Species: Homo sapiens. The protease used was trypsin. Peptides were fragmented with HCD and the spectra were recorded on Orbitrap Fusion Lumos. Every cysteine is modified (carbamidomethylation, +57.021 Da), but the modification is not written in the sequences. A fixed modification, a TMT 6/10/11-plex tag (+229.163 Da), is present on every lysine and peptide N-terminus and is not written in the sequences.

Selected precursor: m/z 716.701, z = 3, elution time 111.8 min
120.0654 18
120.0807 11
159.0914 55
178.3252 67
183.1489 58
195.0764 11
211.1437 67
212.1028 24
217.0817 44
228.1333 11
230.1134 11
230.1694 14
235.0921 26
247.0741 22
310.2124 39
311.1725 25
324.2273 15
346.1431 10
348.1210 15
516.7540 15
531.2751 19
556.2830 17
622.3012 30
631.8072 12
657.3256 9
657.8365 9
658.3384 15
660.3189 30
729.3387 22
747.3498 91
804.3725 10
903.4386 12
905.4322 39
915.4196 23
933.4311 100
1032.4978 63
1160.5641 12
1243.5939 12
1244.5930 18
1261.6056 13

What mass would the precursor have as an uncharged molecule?
That works out to 2147.081 Da: (m/z − 1.00728) × 3.

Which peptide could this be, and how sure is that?
  WDESWVQTVLPLVMDT [99%]

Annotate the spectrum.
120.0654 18 y1
120.0807 11 unassigned
159.0914 55 imm. W
178.3252 67 unassigned
183.1489 58 int LP-CO
195.0764 11 unassigned
211.1437 67 int LP
212.1028 24 int QT-H2O
217.0817 44 y2-H2O
228.1333 11 int VQ
230.1134 11 int QT
230.1694 14 tag ion
235.0921 26 y2
247.0741 22 int MD
310.2124 39 int VLP
311.1725 25 unassigned
324.2273 15 int LPL
346.1431 10 int VMD
348.1210 15 y3-H2O
516.7540 15 unassigned
531.2751 19 b2
556.2830 17 int PLVMD
622.3012 30 unassigned
631.8072 12 unassigned
657.3256 9 y6-H2O
657.8365 9 unassigned
658.3384 15 unassigned
660.3189 30 b3
729.3387 22 b4-H2O
747.3498 91 b4
804.3725 10 unassigned
903.4386 12 unassigned
905.4322 39 a5
915.4196 23 b5-H2O
933.4311 100 b5
1032.4978 63 b6
1160.5641 12 b7
1243.5939 12 b8-H2O
1244.5930 18 b8-H2O 13C
1261.6056 13 b8

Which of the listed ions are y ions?
y1 and y2.